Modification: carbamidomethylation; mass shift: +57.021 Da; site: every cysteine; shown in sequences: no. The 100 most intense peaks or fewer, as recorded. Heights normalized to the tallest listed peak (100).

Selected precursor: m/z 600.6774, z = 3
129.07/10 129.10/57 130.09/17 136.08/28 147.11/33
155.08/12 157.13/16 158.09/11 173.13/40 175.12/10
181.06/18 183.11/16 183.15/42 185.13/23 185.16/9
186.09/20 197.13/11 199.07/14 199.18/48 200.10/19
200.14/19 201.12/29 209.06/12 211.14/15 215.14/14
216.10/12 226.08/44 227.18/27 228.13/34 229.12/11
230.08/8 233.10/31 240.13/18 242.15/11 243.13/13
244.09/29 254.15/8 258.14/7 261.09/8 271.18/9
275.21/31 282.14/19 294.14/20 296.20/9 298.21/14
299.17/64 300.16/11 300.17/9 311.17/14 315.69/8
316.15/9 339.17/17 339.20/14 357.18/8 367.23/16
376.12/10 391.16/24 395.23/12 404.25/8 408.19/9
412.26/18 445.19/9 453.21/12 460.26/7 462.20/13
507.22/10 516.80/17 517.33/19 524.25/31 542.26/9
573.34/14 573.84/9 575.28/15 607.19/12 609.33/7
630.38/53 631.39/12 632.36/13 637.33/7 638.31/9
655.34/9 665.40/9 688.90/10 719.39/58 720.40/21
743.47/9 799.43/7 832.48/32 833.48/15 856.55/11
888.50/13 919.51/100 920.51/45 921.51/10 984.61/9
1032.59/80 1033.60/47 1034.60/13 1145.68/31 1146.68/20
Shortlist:
1. ENLNALILSISDLEKK [99%]
Chemical formula: C79H138N20O27; Calculated mass: 1799.0040 Da; Mass error: +3.5 ppm; Explained intensity: 51%; Backbone bonds with an ion: 14 of 15; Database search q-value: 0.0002; Protein's organism: Acetivibrio thermocellus; Measured neutral mass: 1799.010 Da; Residues whose order the peaks leave open: E1-N2
Marked peaks: {"129.10": "y1-H2O", "130.09": "y1-NH3", "147.11": "y1", "216.10": "a2", "226.08": "b2-H2O", "244.09": "b2", "275.21": "y2", "298.21": "internal ALI", "299.17": "internal LNA", "300.17": "internal LNA isotope", "316.15": "internal ISD", "339.17": "b3-H2O", "357.18": "b3", "404.25": "y3", "412.26": "internal LNAL", "445.19": "internal SDLE", "453.21": "b4-H2O", "460.26": "y8^2+", "516.80": "y9^2+", "517.33": "y4", "524.25": "b5-H2O", "542.26": "b5", "573.34": "y10^2+", "573.84": "y10^2+ isotope", "632.36": "y5", "637.33": "b6-H2O", "638.31": "b6-NH3", "655.34": "b6", "665.40": "y12^2+", "719.39": "y6", "720.40": "y6 isotope", "832.48": "y7", "833.48": "y7 isotope", "919.51": "y8", "920.51": "y8 isotope", "921.51": "y8 2nd isotope", "1032.59": "y9", "1033.60": "y9 isotope", "1034.60": "y9 2nd isotope", "1145.68": "y10", "1146.68": "y10 isotope"}

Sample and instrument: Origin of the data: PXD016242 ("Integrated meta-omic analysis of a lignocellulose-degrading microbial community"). Peptides were produced with trypsin as the protease. Instrument used: Q Exactive. Fragmentation used: HCD.